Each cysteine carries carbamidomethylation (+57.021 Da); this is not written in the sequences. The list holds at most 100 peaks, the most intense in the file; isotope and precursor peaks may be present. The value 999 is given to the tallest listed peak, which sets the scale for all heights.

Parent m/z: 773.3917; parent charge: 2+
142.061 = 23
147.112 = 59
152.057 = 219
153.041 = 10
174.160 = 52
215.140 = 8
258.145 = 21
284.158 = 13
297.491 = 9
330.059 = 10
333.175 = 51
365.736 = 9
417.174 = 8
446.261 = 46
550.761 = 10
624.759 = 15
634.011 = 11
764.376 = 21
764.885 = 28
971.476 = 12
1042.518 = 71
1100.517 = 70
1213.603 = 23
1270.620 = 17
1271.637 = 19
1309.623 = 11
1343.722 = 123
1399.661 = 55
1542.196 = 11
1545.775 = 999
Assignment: SDLQRELEELGEK - 0.99
Mods: none | Calculated monoisotopic mass: 1544.7682 Da | Error: +0.4 ppm | Bonds covered: 6 of 12 | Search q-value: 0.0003 | From protein: Myosin-4 (unc-54, P02566) | Protein positions: 1146-1158 | Protein's organism: Caenorhabditis elegans
What each peak is:
m/z 147.112: y1
m/z 258.145: y2-H2O
m/z 333.175: y3
m/z 446.261: y4
m/z 550.761: b9++
m/z 764.376: parent-H2O++
m/z 764.885: parent-NH3++
m/z 971.476: b8
m/z 1100.517: b9
m/z 1213.603: b10
m/z 1270.620: b11
m/z 1343.722: y11
m/z 1399.661: b12
m/z 1545.775: parent

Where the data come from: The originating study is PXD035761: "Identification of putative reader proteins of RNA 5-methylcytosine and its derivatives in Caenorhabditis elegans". The biological source of the sample is Caenorhabditis elegans. Experimental condition: material: whole worm lysate, RNA bait pulldown; time: gravid adult; medium: NGM plates with E. coli HB101. Cleavage enzyme: trypsin. What were the spectra measured on? Q Exactive. The peak lists were processed by MaxQuant, which moves fragments of known charge to their 1+ m/z.